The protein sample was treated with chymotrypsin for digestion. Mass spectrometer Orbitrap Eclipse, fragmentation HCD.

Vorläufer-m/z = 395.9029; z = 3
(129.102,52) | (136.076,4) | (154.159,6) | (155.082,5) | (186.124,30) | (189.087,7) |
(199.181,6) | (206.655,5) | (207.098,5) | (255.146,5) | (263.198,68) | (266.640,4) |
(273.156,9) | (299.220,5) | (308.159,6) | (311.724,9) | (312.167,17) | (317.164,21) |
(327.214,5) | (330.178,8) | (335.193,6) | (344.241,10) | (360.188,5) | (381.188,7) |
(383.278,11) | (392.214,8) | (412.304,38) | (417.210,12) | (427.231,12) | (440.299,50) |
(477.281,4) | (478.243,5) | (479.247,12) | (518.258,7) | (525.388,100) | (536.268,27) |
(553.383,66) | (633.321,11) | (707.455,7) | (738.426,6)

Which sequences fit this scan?
ILRGLPGSGKST
Conf.: confident, 99%
Competing matches: n/a

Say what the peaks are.
189.087 y2-H2O; 199.181 a2; 207.098 y2; 255.146 internal SGK-H2O; 273.156 internal SGK; 308.159 y7-H2O^2; 317.164 y7^2; 327.214 internal LRG; 330.178 internal GSGK; 335.193 y3; 360.188 internal SGKS; 383.278 b3; 392.214 y4; 412.304 a4; 427.231 internal PGSGK; 440.299 b4; 479.247 y5; 518.258 y6-H2O; 525.388 a5; 536.268 y6; 553.383 b5; 633.321 y7; 707.455 b7

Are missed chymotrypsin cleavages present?
1 altogether: after L2.

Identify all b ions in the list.
b3, b4, b5 and b7.

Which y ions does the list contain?
y2, y3, y4, y5, y6 and y7.

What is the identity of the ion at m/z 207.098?
m/z 207.098 = y2; the last 2 residues (ST), charge 1+.